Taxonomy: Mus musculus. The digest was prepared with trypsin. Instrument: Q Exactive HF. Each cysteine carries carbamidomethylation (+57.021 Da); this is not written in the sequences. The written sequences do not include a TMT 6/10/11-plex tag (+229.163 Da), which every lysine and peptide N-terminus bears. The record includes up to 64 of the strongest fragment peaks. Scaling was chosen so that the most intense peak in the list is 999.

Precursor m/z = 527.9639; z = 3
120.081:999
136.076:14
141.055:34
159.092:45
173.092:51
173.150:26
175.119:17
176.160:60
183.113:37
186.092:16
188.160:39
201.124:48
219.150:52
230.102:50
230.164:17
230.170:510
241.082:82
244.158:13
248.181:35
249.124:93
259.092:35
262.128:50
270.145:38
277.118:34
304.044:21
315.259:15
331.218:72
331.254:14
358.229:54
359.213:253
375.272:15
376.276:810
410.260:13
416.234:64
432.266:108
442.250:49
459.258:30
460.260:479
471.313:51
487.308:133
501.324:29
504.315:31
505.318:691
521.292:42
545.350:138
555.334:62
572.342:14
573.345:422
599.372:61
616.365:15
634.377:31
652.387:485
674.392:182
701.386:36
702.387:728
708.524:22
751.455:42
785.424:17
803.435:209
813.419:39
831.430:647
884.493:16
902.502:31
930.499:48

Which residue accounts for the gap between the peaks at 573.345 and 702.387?
Subtraction gives 129.042, which matches the residue mass of glutamate (E) (129.043).

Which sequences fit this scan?
ETLEEVFEK, 0.99

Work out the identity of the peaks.
m/z 120.08: imm. F
m/z 376.28: y1
m/z 702.39: b4
m/z 505.32: y2
m/z 831.43: b5
m/z 230.17: tag ion
m/z 652.39: y3
m/z 460.26: b2
m/z 573.35: b3
m/z 359.21: b1
m/z 803.44: a5
m/z 674.39: a4
m/z 545.35: a3
m/z 487.31: y2-H2O
m/z 432.27: a2
m/z 249.12: internal FE-CO
m/z 241.08: internal EE-H2O
m/z 331.22: a1
m/z 555.33: b3-H2O
m/z 442.25: b2-H2O
m/z 930.50: b6
m/z 751.46: y4
m/z 813.42: b5-H2O
m/z 259.09: internal EE
m/z 277.12: internal FE
m/z 902.50: a6
m/z 634.38: y3-H2O
m/z 244.16: y2-H2O^2+

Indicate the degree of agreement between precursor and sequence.
The m/z calculates to 527.9641, so the error is -0.3 ppm.

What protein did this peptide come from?
Nucleolin (Ncl, P09405), residues 501 to 509.